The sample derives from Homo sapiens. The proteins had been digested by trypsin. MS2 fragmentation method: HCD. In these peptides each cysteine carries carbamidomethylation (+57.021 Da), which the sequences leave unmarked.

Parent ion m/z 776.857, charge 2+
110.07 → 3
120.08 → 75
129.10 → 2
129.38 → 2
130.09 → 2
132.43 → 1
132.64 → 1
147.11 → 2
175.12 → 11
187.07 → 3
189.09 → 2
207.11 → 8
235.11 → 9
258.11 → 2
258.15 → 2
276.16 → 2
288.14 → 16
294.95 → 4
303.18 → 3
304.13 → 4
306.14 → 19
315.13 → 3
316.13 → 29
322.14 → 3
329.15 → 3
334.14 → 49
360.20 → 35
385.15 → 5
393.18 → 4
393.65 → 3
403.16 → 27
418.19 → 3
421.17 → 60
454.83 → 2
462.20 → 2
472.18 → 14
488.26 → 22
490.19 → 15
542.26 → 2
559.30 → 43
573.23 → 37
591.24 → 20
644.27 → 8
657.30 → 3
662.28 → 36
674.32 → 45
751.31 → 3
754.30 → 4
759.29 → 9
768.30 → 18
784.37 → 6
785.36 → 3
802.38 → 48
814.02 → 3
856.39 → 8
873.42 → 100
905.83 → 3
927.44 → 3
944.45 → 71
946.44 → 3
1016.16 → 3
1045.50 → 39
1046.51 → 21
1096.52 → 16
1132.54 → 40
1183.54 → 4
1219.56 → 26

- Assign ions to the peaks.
    175.12 y1 +R
  303.18 y2 +Q
  360.20 y3 +G
  488.26 y4 +Q
  559.30 y5 +A
  674.32 y6 +D
  802.38 y7 +Q
  873.42 y8 +A
  944.45 y9 +A
  1045.50 y10 +T
  1132.54 y11 +S
  1219.56 y12 +S
  187.07 b2 +(ac)-GS
  334.14 b3 +F
  421.17 b4 +S
  542.26 y5-17
  784.37 y7-18
  785.36 y7-17
  393.18 y7-17(2+)
  856.39 y8-17
  316.13 b3-18
  403.16 b4-18
  490.19 b5-18
  591.24 b6-18
  662.28 b7-18
  306.14 a3
  189.09 internal ST
  207.11 internal SF-28
  235.11 internal SF
  304.13 internal SFS-18
  315.13 internal AQD
  322.14 internal SFS
  120.08 F immonium

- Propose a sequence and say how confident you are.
  (ac)-GSFSSTAAQDAQGQR - 0.99

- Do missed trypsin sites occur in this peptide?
  None.

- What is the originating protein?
  Integral membrane protein GPR180 (GPR180, Q86V85), residues 27 to 41.